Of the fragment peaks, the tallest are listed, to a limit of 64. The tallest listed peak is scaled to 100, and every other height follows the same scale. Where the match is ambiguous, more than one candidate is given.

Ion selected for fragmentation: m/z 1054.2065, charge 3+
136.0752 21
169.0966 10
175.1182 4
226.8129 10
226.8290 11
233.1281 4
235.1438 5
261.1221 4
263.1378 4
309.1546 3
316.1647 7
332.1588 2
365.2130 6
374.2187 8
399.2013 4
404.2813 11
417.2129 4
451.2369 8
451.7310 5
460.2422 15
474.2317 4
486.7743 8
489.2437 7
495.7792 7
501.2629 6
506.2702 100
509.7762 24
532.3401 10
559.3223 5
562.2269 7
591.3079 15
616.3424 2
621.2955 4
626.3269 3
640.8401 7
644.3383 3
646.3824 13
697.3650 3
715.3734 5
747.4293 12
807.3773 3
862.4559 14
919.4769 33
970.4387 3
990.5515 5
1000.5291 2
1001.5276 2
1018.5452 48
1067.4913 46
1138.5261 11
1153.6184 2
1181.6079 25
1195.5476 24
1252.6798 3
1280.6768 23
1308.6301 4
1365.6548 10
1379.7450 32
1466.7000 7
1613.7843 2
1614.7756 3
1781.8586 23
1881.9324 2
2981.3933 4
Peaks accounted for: 175.1182: y1; 506.2702: y4; 621.2955: y5; 807.3773: y6; 970.4387: y7; 1067.4913: y8; 1138.5261: y9; 1195.5476: y10; 1308.6301: y11; 1365.6548: y12; 1466.7000: y13; 1781.8586: y16; 404.2813: b1; 532.3401: b2; 646.3824: b3; 747.4293: b4; 862.4559: b5; 919.4769: b6; 1018.5452: b7; 1181.6079: b8; 1280.6768: b9; 1379.7450: b10; 489.2437: y4-NH3; 1000.5291: b7-H2O; 1001.5276: b7-NH3; 990.5515: a7; 1153.6184: a8; 1252.6798: a9; 169.0966: int PA; 233.1281: int PY-CO; 235.1438: int VY-CO; 261.1221: int PY; 263.1378: int VY; 316.1647: int PAF; 332.1588: int APY; 417.2129: int PAFT; 474.2317: int PAFTG; 562.2269: int PYWD; 136.0752: Imm-Y
Putative peptide: [TMTpro]-VQNTN[Deamidated]GVYVVPAFTGLGAPYWDPYAR 0.99
Elemental formula: C142[13C]7H215N33[15N]2O41 | Calculated mass: 3159.5990 Da | Bond coverage: 21 of 25 | Observed mass: 3159.598 Da | Residues the ladder does not order: P11-F13, P23-A25

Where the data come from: The digestion used trypsin. Mass spectrometer used: Orbitrap Fusion Lumos.